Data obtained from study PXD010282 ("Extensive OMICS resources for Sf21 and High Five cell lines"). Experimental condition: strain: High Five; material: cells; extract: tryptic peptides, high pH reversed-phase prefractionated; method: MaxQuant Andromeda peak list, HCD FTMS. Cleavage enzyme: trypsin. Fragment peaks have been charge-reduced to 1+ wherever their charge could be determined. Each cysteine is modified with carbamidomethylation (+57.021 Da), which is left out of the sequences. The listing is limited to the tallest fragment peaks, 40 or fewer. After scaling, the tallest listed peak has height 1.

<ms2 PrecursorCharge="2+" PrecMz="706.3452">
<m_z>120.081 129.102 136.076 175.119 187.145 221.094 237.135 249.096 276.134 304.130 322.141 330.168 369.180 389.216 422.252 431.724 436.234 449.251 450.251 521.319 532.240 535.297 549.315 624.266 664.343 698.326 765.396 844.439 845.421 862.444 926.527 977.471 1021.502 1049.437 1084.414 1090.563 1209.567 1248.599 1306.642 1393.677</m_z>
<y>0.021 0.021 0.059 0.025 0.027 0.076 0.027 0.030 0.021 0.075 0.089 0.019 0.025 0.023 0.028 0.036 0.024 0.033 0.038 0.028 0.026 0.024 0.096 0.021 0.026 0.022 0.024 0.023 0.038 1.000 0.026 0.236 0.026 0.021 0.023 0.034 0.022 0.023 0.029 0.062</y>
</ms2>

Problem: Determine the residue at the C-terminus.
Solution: R = arginine.

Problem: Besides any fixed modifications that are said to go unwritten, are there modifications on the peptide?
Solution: Modifications to report: none.

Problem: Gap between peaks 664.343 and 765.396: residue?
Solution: Peak-to-peak difference 101.053; matches threonine (T), residue mass 101.048.

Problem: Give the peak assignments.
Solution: F immonium 120.08; Y immonium 136.08; y1 175.12; b2 221.09; b3-H2O 304.13; b3 322.14; int. TLD 330.17; y7 2+ 431.72; y3 436.23; b5-H2O 532.24; y4 535.30; y5 664.34; y6 765.40; y7-H2O 844.44; y7-NH3 845.42; y7 862.44; y8 977.47; y9 1090.56; y11 1248.60

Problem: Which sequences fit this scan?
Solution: YGTLDPTEVNFR
Reliability: 0.99
Alternative assignments: none

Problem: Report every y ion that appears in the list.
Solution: y1, y3, y4, y5, y6, y7, y8, y9 and y11.

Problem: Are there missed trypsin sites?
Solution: Zero missed sites.

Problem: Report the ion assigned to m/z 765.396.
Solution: The peak at m/z 765.396 is y6: the last 6 residues (TEVNFR), charge 1+.

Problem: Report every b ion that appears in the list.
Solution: b2 and b3.